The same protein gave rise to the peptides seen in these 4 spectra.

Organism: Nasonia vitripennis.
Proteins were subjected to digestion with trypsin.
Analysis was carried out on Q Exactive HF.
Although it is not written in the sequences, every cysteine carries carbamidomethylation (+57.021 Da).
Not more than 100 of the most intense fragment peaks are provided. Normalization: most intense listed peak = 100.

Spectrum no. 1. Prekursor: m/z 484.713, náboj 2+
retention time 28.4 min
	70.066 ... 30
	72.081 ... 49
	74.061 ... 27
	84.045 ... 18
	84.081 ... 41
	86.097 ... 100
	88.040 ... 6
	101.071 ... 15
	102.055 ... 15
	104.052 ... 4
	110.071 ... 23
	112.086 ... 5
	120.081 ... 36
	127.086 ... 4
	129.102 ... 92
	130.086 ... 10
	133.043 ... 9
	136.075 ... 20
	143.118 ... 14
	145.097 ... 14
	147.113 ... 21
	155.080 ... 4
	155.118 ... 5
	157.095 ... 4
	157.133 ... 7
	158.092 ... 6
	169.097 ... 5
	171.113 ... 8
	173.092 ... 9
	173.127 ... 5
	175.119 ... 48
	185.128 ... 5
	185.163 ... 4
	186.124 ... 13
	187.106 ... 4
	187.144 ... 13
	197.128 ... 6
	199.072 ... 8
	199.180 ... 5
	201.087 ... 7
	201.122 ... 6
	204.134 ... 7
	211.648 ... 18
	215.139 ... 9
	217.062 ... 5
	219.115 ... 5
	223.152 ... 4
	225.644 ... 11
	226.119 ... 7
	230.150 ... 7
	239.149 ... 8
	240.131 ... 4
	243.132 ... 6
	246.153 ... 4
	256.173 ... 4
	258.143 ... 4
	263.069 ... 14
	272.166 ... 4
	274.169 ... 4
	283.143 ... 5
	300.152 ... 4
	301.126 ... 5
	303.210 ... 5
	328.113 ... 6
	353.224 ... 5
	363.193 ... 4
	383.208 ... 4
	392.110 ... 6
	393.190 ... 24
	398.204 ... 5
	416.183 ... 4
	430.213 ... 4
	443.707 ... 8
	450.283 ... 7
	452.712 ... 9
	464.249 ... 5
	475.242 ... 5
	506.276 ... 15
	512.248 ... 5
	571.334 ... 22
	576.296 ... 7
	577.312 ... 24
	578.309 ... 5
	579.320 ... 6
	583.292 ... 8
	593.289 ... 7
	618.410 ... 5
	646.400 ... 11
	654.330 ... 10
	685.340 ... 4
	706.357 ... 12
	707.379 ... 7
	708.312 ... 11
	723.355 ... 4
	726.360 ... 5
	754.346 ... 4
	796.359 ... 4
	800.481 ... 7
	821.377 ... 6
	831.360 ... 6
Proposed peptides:
  M(ox)DEALSMR - confident
Assigned peaks:
  175.119 y_1
  393.190 y_3
  506.276 y_4
  577.312 y_5
  706.357 y_6
  821.377 y_7
  263.069 b_2
  392.110 b_3
  158.092 y_1-NH3
  199.072 b_2-CH4SO
  328.113 b_3-CH4SO
  452.712 precursor-CH4SO^2
  84.045 immonium E-H2O
  86.097 immonium L/I
  88.040 immonium D
  102.055 immonium E
  104.052 immonium M
  112.086 immonium R-NH3
Likely co-fragmented peptide: VRPPPVVDETSTR/3 at m/z 484.93, with b_4 450.283, y_4 464.249, y_5 593.289, b_6 646.400, y_6 708.312

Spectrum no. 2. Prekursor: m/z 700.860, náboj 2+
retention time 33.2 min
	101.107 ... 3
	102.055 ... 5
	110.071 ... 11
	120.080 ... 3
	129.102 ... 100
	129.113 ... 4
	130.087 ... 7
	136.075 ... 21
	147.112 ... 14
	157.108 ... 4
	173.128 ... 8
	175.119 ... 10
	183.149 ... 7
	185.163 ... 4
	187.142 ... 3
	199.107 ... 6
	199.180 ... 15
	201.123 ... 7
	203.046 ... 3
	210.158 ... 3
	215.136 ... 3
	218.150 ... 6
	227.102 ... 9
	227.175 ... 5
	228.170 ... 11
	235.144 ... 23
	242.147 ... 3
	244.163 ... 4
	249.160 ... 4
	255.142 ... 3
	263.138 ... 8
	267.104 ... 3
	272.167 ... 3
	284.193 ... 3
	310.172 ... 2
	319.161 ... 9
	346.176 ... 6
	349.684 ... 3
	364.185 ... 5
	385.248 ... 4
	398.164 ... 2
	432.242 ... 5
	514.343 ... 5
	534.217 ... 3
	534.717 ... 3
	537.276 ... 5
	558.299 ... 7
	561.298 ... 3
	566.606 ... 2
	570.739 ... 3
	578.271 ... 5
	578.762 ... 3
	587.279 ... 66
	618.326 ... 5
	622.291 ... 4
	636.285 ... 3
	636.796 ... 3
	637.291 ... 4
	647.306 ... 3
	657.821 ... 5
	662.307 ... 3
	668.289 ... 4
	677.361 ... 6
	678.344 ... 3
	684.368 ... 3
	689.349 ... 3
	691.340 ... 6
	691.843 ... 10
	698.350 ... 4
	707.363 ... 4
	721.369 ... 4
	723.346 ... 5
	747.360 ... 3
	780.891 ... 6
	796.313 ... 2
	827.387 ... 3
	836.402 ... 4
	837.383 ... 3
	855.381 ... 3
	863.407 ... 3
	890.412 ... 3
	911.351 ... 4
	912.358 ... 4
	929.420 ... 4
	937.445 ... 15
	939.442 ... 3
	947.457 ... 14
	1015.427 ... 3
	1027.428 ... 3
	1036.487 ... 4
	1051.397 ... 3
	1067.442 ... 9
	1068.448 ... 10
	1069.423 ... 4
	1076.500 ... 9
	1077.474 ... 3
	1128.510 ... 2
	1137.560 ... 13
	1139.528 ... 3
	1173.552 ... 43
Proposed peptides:
  KVPEGNSAWLGDK - confident
Assigned peaks:
  147.112 y_1
  319.161 y_3
  432.242 y_4
  618.326 y_5
  947.457 y_9
  1076.500 y_10
  1173.552 y_11
  587.279 y_11^2
  228.170 b_2
  129.102 y_1-H2O
  130.087 y_1-NH3
  578.271 y_11-H2O^2
  578.762 y_11-NH3^2
  210.158 b_2-H2O
  101.107 a_1
  398.164 int PEGN
  102.055 immonium E

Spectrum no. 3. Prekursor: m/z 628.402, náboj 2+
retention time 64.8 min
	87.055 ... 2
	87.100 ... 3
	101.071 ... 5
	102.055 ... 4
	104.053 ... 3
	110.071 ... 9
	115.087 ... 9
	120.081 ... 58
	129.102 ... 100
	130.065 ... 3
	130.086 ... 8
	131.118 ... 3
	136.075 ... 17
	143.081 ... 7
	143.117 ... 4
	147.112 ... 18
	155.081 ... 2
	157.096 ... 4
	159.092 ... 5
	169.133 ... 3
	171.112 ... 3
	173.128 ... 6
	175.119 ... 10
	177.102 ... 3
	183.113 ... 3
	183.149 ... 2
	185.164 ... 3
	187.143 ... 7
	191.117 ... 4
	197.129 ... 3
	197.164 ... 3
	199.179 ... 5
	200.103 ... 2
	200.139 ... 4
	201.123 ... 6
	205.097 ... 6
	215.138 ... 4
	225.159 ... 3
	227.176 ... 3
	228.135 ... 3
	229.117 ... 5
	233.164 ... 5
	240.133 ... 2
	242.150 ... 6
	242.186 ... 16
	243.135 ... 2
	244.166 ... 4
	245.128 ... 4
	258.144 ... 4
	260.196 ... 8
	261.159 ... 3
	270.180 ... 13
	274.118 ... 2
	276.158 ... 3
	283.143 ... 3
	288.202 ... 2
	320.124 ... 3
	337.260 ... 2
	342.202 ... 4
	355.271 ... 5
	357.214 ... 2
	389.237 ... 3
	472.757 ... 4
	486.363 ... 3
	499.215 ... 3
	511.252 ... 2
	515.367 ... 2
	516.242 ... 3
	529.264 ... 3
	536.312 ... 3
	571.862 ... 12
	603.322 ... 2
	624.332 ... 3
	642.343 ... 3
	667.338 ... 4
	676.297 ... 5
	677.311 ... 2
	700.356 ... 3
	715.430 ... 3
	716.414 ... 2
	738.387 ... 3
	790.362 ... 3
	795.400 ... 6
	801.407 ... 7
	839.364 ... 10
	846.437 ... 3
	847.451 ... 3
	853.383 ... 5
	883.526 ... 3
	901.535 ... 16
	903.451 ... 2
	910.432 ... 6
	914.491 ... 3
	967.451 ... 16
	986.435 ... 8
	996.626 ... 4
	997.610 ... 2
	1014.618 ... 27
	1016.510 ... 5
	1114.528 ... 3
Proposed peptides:
  IKLSVNDLIIK - confident
Assigned peaks:
  147.112 y_1
  260.196 y_2
  486.363 y_4
  715.430 y_6
  901.535 y_8
  1014.618 y_9
  571.862 y_10^2
  242.186 b_2
  355.271 b_3
  883.526 b_8
  129.102 y_1-H2O
  130.086 y_1-NH3
  225.159 b_2-NH3
  337.260 b_3-H2O
  87.055 immonium N
Likely co-fragmented peptide: AAFGDGAMFIEK/2 at m/z 628.80, with b_2 143.081, y_2 276.158, y_3 389.237, y_6 738.387, y_8 910.432, y_9 967.451, y_10 1114.528

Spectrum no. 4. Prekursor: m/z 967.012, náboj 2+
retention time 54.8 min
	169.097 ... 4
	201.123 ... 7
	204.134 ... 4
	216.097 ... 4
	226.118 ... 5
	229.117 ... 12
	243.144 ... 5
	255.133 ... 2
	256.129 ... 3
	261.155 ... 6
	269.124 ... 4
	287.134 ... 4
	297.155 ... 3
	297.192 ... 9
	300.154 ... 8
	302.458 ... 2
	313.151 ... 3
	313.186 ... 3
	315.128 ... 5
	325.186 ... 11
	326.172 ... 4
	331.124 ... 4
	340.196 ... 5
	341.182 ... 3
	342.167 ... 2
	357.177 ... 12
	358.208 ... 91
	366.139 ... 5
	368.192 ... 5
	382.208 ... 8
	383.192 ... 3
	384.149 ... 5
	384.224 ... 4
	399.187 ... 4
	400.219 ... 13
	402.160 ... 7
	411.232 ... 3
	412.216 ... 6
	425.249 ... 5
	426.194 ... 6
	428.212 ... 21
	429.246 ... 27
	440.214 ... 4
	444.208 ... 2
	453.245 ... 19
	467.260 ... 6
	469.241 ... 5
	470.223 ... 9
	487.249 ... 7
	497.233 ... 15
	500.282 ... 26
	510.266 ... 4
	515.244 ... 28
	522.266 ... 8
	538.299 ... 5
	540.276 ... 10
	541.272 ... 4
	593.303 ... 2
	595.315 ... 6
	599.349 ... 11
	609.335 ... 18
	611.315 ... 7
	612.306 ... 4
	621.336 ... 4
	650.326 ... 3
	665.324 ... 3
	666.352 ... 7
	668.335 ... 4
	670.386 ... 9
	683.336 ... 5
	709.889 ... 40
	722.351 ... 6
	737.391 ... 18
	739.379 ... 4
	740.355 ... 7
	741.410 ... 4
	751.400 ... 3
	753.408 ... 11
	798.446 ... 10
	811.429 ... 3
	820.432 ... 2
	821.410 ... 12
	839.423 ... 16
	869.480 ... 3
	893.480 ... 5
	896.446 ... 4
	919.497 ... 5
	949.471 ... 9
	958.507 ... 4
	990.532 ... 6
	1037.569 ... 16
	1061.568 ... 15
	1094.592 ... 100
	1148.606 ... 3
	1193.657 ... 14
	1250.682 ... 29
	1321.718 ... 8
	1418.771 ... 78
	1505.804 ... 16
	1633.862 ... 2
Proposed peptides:
  DLAGASPAGVGAPAGAAVAAPGGK - confident
Assigned peaks:
  204.134 y_2
  261.155 y_3
  358.208 y_4
  429.246 y_5
  500.282 y_6
  599.349 y_7
  670.386 y_8
  798.446 y_10
  869.480 y_11
  1037.569 y_13
  1094.592 y_14
  1193.657 y_15
  1250.682 y_16
  1321.718 y_17
  1418.771 y_18
  709.889 y_18^2
  1505.804 y_19
  753.408 y_19^2
  1633.862 y_21
  229.117 b_2
  300.154 b_3
  357.177 b_4
  428.212 b_5
  515.244 b_6
  683.336 b_8
  740.355 b_9
  839.423 b_10
  896.446 b_11
  243.144 y_3-H2O
  340.196 y_4-H2O
  341.182 y_4-NH3
  412.216 y_5-NH3
  497.233 b_6-H2O
  665.324 b_8-H2O
  722.351 b_9-H2O
  821.410 b_10-H2O
  949.471 b_12-H2O
  201.123 a_2
  400.219 a_5
  487.249 a_6
  811.429 a_10
  169.097 int PA
  216.097 int GAS
  226.118 int PAG
  256.129 int ASP
  287.134 int AGAS
  297.155 int GAPA
  313.151 int GASP
  313.186 int LAGA
  325.186 int PAGV
  368.192 int PAGAA
  382.208 int PAGVG
  453.245 int PAGVGA
  467.260 int PAGAAV

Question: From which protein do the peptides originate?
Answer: Tyr recombinase domain-containing protein (100122952, A0A7M7HH37).

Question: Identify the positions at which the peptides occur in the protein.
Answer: DLAGASPAGVGAPAGAAVAAPGGK (354-377), MDEALSMR (410-417), IKLSVNDLIIK (429-439), KVPEGNSAWLGDK (447-459).

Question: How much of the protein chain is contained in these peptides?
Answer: Out of 604 residues, 56; that is 9%.